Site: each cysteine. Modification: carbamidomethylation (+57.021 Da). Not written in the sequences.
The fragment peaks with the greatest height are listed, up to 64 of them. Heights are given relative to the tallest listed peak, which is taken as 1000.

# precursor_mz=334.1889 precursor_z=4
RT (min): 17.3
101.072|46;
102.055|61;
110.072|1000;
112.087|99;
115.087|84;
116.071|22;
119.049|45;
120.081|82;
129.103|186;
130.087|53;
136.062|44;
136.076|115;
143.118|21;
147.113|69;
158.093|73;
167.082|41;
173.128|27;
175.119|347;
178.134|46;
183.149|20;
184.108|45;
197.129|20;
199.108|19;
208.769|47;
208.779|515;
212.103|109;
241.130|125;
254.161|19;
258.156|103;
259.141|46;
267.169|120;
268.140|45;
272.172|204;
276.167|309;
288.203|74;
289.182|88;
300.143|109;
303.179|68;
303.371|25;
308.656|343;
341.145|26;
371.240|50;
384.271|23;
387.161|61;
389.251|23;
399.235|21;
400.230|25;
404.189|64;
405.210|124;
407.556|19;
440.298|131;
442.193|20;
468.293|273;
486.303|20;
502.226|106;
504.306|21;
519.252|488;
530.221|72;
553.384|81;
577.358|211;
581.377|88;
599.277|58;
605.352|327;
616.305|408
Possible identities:
#1 LTRPLHPNETR, firm, 99%
PTMs: none | Chemical formula: C57H96N20O17 | Calculated monoisotopic mass: 1332.7262 Da | Precursor mass error: +0.2 ppm | Intensity explained: 60% | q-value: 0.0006 | Order not fixed by the main ion series: T2-R3
Explained peaks: 102.055 is E immonium, 110.072 is H immonium, 112.087 is R-NH3 immonium, 158.093 is y1-NH3, 175.119 is y1, 184.108 is int. PN-CO, 197.129 is b2-H2O, 212.103 is int. PN, 254.161 is int. RP, 258.156 is y2-H2O, 259.141 is y2-NH3, 276.167 is y2, 300.143 is y5-NH3++, 308.656 is y5++, 341.145 is int. PNE, 371.240 is b3, 405.210 is y3, 407.556 is y10+++, 440.298 is a4, 442.193 is int. PNET, 468.293 is b4, 502.226 is y4-NH3, 504.306 is int. RPLH, 519.252 is y4, 553.384 is a5, 581.377 is b5, 599.277 is y5-NH3, 616.305 is y5

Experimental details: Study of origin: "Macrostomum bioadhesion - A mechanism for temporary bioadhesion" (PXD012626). organism=Macrostomum lignano. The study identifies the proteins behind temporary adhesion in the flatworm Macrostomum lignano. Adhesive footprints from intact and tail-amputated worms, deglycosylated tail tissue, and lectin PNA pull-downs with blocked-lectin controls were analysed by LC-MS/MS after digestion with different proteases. The sample: strain: DV1; material: tail tissue; extract: deglycosylated. Digestion of the proteins employed trypsin. Acquisition: HCD on Q Exactive.